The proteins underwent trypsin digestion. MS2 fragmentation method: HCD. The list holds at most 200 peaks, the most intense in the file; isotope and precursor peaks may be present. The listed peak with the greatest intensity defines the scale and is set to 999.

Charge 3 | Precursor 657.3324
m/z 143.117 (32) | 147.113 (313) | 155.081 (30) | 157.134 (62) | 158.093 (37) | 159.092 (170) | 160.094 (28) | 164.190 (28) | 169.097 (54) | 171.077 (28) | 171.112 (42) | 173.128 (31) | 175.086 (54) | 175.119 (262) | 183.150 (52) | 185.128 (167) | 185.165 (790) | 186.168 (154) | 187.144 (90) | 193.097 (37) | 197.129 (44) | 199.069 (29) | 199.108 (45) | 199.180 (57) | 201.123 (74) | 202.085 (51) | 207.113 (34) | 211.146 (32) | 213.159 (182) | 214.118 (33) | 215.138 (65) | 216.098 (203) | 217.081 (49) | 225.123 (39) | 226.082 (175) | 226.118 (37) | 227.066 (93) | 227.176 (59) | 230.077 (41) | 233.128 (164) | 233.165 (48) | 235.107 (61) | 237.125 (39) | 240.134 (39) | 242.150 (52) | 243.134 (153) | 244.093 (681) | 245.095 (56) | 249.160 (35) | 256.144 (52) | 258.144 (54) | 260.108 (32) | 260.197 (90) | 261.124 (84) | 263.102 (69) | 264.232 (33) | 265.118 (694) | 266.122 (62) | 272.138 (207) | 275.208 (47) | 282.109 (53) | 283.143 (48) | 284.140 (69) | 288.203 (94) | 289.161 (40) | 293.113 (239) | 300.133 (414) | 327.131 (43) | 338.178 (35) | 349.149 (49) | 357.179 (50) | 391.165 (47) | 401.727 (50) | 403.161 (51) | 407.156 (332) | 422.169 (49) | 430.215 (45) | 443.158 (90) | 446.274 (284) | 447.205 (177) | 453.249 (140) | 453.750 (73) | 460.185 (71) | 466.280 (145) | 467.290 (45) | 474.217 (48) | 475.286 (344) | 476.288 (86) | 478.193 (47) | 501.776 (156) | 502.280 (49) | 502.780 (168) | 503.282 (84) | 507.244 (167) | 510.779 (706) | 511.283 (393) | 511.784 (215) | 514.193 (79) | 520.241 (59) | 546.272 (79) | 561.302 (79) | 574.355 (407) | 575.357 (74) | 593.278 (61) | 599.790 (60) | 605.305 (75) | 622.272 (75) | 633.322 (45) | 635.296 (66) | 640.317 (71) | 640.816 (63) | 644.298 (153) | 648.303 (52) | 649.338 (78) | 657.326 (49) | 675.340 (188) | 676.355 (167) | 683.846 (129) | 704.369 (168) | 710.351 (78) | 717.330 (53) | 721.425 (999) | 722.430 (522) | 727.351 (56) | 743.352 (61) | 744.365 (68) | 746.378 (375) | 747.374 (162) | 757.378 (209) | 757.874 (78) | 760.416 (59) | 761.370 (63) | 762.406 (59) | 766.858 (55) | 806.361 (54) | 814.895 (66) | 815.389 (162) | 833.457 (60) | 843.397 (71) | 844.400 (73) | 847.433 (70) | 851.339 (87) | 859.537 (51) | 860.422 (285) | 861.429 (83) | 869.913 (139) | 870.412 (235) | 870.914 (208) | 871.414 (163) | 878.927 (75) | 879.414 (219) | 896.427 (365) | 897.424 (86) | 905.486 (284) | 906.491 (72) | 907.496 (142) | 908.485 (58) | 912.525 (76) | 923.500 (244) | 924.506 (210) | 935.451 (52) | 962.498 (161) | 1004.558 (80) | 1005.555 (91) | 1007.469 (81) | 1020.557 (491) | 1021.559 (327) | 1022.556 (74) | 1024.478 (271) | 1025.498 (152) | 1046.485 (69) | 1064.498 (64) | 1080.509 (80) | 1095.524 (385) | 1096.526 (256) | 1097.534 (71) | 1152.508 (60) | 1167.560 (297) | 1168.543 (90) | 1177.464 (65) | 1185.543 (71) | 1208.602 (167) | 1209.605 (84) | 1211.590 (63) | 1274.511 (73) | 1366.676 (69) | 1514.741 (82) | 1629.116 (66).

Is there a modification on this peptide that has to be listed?
No, nothing to report.

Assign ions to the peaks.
{"175.119": "y1 +R", "288.203": "y2 +I", "446.274": "y4 +SA", "561.302": "y5 +D", "675.340": "y6 +N", "338.178": "y6^2", "746.378": "y7 +A", "860.422": "y8 +N", "1080.509": "y10 +GY", "244.093": "b2 +DQ", "407.156": "b3 +Y", "520.241": "b4 +I", "633.322": "b5 +L", "704.369": "b6 +A", "158.093": "y1-NH3", "843.397": "y8-NH3", "226.082": "b2-H2O", "227.066": "b2-NH3", "216.098": "a2", "657.326": "precursor^3", "240.134": "int AVS-H2O", "258.144": "int AVS", "300.133": "int NAN", "349.149": "int YNA", "422.169": "int SGYN", "245.095": "b2 13C", "844.400": "y8-NH3 13C", "861.429": "y8 13C"}

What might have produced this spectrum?
DQYILAVSGYNANDSAIR
P(correct): 90%

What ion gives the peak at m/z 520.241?
At m/z 520.241: b4, corresponding to the first 4 residues (DQYI), charge 1+.

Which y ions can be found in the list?
y1, y2, y4, y5, y6, y7, y8 and y10.